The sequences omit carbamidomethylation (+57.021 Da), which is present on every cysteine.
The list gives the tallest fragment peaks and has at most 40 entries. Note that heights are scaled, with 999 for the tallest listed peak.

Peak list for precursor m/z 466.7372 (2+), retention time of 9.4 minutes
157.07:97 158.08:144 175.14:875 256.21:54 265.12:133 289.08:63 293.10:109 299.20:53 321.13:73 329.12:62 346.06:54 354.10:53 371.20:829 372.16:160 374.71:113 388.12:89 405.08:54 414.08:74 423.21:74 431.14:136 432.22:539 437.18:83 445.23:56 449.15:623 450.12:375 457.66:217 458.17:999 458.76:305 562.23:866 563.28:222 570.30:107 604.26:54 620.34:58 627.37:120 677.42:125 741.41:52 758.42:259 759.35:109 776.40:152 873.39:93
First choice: RVDAQGMR, 0.99
Modified residues: none | Formula: C36H65N15O12S | Monoisotopic mass: 931.4658 Da | Error: -6.4 ppm | Bonds covered: 6 of 7 | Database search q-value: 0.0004 | Precursor neutral mass: 931.460 Da | Residues whose order the peaks leave open: A4-Q5
Peak assignments: 157.07: y1-H2O, 158.08: y1-NH3, 175.14: y1, 256.21: b2, 289.08: y2-NH3, 354.10: b3-NH3, 371.20: b3, 372.16: b3+i, 458.17: parent-H2O^2, 562.23: y5, 563.28: y5+i, 570.30: b5, 627.37: b6, 677.42: y6, 741.41: b7-NH3, 758.42: b7, 776.40: y7

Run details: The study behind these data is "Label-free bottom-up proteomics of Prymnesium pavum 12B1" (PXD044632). The analysed material came from Prymnesium parvum. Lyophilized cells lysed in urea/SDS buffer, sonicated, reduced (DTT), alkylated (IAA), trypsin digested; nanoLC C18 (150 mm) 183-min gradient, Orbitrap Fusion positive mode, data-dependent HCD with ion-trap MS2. The sample: strain: 12B1; material: lyophilized cell pellet; extract: tryptic peptides (urea/SDS lysate). Digestion enzyme: trypsin. Note that the data were acquired on Orbitrap Fusion with CID fragmentation. Fragment tolerance: 0.5 m/z.